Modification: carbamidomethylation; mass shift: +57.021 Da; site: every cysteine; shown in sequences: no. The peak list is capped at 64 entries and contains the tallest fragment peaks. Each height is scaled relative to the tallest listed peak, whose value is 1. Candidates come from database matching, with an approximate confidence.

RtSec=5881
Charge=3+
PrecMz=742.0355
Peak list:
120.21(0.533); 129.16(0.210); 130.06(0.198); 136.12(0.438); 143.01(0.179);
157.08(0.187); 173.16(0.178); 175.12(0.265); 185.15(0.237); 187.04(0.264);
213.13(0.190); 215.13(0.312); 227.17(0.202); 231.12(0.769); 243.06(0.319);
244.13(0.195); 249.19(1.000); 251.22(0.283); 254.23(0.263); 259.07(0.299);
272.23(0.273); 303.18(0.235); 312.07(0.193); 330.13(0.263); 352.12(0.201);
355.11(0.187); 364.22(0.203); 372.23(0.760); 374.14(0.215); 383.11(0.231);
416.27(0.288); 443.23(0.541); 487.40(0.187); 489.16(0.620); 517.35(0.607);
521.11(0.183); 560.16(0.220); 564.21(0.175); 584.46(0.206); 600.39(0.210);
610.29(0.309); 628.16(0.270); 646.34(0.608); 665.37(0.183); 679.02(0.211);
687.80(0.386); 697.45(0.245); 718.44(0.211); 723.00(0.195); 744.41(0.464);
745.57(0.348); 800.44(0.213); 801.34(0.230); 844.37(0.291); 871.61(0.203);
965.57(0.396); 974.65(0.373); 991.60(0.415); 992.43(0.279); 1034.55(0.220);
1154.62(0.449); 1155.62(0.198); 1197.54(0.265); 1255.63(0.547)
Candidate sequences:
* EFDDVILHTYFTPETLQR, probability 0.99
Modified residues: none
Chemical formula: C102H150N24O32
Precursor error: -0.1 ppm
Intensity explained: 45%
Bond coverage: 12 of 17
Precursor neutral mass: 2223.085 Da
Peak assignments:
120.21,F immonium
136.12,Y immonium
157.08,y1-H2O
175.12,y1
249.19,a2
254.23,b4++
259.07,b2-H2O or y4++
303.18,y2
364.22,a3
372.23,y6++
374.14,b3-H2O
416.27,y3
489.16,b4-H2O
517.35,y4
646.34,y5
844.37,y7
974.65,y16++
991.60,y8
992.43,y8 isotope
1154.62,y9
1155.62,y9 isotope
1255.63,y10

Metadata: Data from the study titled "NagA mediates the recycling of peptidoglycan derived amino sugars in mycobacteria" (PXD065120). Sample species: Mycolicibacterium smegmatis. Conditions of this sample: material: whole cells; medium: Middlebrook 7H9; time: mid-exponential phase (OD600 0.8); genotype: wild type. Digestion protease: trypsin. Data were collected on Orbitrap Fusion. The fragment scans are low resolution (about ±0.5 m/z).